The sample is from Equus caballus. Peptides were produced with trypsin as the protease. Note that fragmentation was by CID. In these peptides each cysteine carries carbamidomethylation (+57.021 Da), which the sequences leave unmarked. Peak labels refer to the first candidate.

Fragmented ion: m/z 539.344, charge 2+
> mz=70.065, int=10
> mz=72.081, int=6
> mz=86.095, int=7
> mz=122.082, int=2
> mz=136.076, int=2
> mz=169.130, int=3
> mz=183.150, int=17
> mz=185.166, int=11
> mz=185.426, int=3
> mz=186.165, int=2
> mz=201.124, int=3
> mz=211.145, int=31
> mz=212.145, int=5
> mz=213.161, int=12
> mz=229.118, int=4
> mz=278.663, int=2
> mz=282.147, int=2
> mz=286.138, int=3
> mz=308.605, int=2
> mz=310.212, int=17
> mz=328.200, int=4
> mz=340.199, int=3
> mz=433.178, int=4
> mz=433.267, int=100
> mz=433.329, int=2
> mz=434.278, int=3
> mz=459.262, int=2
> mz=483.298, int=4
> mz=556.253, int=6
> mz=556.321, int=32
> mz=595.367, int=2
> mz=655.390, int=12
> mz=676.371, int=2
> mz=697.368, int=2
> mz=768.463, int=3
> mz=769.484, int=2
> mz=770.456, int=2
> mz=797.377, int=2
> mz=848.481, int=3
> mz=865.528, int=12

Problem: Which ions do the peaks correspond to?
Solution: y4 = 459.262, y5 = 556.321, y5++ = 278.663, y6 = 655.390, y6++ = 328.200, y7 = 768.463, y8 = 865.528, y8++ = 433.267, b2 = 213.161, b3 = 310.212, a2 = 185.166, internal PI-CO = 183.150, internal PI = 211.145, Imm-P = 70.065, Imm-V = 72.081, Imm-L/I = 86.095

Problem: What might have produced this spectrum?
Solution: LVPIVPGINR
Certainty: 0.99

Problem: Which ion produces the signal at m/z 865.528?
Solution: That peak, m/z 865.528, is y8: the last 8 residues (PIVPGINR), charge 1+.

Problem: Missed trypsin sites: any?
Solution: No missed sites.

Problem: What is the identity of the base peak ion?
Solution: m/z 433.267 is labelled y8++, which refers to the last 8 residues (PIVPGINR), charge 2+.

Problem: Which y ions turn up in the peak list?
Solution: y4, y5, y6, y7 and y8.